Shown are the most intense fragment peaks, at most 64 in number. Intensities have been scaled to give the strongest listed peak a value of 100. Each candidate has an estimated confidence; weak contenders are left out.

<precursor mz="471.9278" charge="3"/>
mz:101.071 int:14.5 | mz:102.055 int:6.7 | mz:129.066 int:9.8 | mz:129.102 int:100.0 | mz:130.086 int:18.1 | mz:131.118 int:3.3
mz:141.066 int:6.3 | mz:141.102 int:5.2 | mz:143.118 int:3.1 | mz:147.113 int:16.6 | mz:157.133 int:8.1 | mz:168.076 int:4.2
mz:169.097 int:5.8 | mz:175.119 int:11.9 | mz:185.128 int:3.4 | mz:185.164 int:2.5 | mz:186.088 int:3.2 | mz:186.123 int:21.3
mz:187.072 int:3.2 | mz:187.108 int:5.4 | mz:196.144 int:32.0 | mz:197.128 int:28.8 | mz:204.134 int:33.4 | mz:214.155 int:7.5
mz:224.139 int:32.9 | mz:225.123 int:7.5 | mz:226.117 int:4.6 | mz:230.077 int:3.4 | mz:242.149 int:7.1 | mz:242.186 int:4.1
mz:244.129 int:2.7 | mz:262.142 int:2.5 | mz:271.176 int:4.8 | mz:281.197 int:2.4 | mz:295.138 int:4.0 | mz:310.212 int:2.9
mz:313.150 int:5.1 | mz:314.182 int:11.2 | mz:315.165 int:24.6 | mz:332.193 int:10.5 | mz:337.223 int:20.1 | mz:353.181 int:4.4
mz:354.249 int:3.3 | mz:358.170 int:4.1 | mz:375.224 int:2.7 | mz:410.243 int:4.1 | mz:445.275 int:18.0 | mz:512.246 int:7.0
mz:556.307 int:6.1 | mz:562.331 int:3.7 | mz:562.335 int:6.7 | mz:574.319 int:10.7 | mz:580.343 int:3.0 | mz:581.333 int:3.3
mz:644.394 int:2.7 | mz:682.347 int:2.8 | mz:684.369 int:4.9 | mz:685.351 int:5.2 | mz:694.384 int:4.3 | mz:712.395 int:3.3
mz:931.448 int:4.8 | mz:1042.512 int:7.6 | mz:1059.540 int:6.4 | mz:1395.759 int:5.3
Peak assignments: {"147.113": "y1", "204.134": "y2", "332.193": "y3", "445.275": "y4", "574.319": "y5", "931.448": "y8", "1059.540": "y9", "242.149": "b2", "712.395": "b6", "129.102": "y1-H2O", "130.086": "y1-NH3", "186.123": "y2-H2O", "187.108": "y2-NH3", "314.182": "y3-H2O", "315.165": "y3-NH3", "556.307": "y5-H2O", "684.369": "y6-H2O", "685.351": "y6-NH3", "1042.512": "y9-NH3", "224.139": "b2-H2O", "225.123": "b2-NH3", "337.223": "b3-H2O", "580.343": "b5-H2O", "581.333": "b5-NH3", "694.384": "b6-H2O", "101.071": "a1", "214.155": "a2", "186.088": "int QG", "230.077": "int DN", "242.186": "int IK", "244.129": "int KD", "358.170": "int KDN", "102.055": "imm(E)"}
Possible identities:
- QLIKDNQELQGK | firm
Molecular formula: C60H104N18O21
Monoisotopic mass: 1412.7623 Da
Backbone bonds with an ion: 9 of 11
Protein: Uncharacterized protein (BG04_308, A0A0B6AD67)
Protein's organism: Priestia megaterium
Precursor neutral mass: 1412.762 Da
Residues the ladder does not order: Q1-L2, D5-N6

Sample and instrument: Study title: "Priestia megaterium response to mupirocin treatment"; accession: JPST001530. The sample was prepared from Priestia megaterium NBRC 15308 = ATCC 14581. The protease here was trypsin. Acquisition was done on Q Exactive.